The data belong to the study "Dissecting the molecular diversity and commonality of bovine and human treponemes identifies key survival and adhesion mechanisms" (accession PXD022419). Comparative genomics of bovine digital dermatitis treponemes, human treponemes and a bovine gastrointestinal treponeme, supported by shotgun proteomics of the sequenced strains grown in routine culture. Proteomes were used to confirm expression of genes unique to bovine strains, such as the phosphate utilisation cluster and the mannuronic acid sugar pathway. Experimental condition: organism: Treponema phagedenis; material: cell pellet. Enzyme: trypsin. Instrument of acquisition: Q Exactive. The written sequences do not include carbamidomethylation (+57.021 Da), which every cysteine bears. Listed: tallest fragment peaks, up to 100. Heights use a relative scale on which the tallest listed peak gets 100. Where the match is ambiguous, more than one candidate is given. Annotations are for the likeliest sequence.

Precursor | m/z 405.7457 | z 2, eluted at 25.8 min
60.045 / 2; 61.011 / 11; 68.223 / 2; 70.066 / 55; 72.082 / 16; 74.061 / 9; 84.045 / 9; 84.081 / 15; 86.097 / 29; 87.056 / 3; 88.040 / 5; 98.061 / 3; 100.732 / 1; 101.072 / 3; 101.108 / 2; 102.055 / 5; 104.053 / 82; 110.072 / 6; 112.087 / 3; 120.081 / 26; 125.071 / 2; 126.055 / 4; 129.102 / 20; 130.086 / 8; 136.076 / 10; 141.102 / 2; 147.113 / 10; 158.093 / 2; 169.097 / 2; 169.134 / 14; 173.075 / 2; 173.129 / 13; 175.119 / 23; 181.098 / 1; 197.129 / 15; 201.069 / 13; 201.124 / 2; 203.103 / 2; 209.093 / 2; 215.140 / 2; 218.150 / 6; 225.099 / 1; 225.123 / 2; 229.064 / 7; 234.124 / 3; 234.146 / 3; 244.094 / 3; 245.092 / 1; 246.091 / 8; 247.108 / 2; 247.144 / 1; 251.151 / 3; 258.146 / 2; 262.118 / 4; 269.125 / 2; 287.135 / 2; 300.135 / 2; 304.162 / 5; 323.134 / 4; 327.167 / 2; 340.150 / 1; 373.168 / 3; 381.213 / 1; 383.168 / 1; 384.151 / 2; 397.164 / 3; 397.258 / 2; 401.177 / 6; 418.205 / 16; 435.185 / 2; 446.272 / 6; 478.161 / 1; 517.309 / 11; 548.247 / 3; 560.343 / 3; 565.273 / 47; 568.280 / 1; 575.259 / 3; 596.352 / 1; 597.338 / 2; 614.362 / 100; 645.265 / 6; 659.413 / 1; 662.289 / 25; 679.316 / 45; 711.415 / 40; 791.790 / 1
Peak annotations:
L/I immonium	86.097
y1-H2O	129.102
b2-H2O	197.129
K-NH3 immonium	84.081
y1	147.113
a1	74.061
Q-NH3 immonium	84.045
y1-NH3	130.086
H immonium	110.072
y2	218.150
Q immonium	101.072
y2-NH3	201.124
b2	215.140
K immonium	101.108
y5	596.352
Peptide: TIHLQAK
Estimated confidence: 60%
Also possible: none close